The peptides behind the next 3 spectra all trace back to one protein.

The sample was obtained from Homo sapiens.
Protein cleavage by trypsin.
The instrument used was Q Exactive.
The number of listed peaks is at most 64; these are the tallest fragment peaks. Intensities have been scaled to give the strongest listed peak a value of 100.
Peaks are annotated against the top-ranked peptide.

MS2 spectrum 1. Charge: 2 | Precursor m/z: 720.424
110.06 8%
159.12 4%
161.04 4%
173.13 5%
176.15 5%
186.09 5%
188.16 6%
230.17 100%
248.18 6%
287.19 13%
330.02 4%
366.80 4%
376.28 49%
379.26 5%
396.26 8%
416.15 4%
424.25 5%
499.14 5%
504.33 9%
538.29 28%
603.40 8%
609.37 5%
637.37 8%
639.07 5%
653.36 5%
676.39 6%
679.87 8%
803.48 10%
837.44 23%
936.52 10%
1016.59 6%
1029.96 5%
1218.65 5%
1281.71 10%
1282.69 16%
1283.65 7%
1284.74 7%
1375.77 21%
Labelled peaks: 230.17: tag ion | 376.28: y1 | 538.29: b3 | 837.44: b6 | 287.19: b1 | 803.48: y5 | 936.52: b7 | 504.33: y2 | 603.40: y3 | 396.26: a2 | 637.37: b4 | 1016.59: y7 | 609.37: a4 | 424.25: b2
Leading candidate: [TMT6plex]-GHNVAEVQK[TMT6plex] (0.99)

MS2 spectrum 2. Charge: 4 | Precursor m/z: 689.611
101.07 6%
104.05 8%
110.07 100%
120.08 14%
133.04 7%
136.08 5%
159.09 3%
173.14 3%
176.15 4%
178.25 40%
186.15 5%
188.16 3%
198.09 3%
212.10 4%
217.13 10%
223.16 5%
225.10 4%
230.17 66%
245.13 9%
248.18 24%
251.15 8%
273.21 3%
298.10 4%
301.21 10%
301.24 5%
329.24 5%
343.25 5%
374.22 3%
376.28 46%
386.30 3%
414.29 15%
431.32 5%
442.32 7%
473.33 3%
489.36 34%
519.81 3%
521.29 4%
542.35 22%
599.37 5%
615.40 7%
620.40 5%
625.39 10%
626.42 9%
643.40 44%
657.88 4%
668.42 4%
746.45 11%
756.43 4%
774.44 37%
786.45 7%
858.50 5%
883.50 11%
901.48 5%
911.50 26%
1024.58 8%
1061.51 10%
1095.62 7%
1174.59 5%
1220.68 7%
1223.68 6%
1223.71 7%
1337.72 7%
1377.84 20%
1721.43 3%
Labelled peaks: 110.07: immonium H | 230.17: tag ion | 376.28: y1 | 643.40: b4 | 774.44: b5 | 489.36: y2 | 911.50: b6 | 542.35: b3 | 414.29: b2 | 120.08: immonium F | 883.50: a6 | 746.45: a5 | 301.21: b1 | 1061.51: y6 | 625.39: b4-H2O | 217.13: internal-PF-CO | 245.13: internal-PF | 626.42: y3 | 251.15: internal-HL | 104.05: immonium M | 1024.58: b7 | 1095.62: b8 | 615.40: a4 | 786.45: y4 | 1337.72: b10 | 133.04: immonium C(cam) | 101.07: immonium Q | 1223.68: b9 | 901.48: y5 | 223.16: internal-HL-CO | 1174.59: y7 | 756.43: b5-H2O | 212.10: internal-NP | 298.10: internal-C[Carbamidomethyl]H | 386.30: a2 | 273.21: a1
Leading candidate: [TMT6plex]-AIQTMHLAQNPFIC[Carbamidomethyl]DC[Carbamidomethyl]HLK[TMT6plex] (0.99)

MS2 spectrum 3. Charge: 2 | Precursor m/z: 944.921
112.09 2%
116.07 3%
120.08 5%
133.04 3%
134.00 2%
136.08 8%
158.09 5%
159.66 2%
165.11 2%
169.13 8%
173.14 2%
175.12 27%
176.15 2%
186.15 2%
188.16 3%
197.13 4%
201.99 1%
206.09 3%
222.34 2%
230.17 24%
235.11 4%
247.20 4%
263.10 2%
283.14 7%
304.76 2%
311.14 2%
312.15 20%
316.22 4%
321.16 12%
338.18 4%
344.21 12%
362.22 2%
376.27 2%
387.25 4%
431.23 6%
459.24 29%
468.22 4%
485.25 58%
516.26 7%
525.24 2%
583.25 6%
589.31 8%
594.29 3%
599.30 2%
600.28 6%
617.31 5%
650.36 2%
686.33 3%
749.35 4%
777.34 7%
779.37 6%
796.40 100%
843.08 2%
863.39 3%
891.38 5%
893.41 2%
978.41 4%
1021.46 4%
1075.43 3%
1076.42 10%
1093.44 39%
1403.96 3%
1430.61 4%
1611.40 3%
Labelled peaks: 796.40: y6 | 485.25: y3 | 1093.44: b8 | 459.24: b2 | 175.12: y1 | 230.17: tag ion | 312.15: internal-DPV | 344.21: b1 | 321.16: y2-NH3 | 1076.42: b8-NH3 | 589.31: a4 | 136.08: immonium Y | 169.13: internal-PV-CO | 283.14: internal-FY-CO | 777.34: b5 | 516.26: b3 | 583.25: y4-NH3 | 779.37: y6-NH3 | 600.28: y4 | 617.31: b4 | 158.09: y1-NH3 | 120.08: immonium F | 891.38: b6 | 338.18: y2 | 1430.61: y12 | 978.41: b7 | 749.35: a5 | 197.13: internal-PV | 316.22: a1 | 468.22: y3-NH3 | 235.11: internal-DF-CO | 1075.43: b8-H2O | 863.39: a6 | 133.04: immonium C(cam) | 893.41: y7-H2O | 599.30: b4-H2O | 311.14: internal-FY | 112.09: immonium R-NH3 | 263.10: internal-DF
Leading candidate: [TMT6plex]-NDGTC[Carbamidomethyl]NSDPVDFYR (0.99)

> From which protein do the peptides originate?
Slit homolog 2 protein (SLIT2, O94813).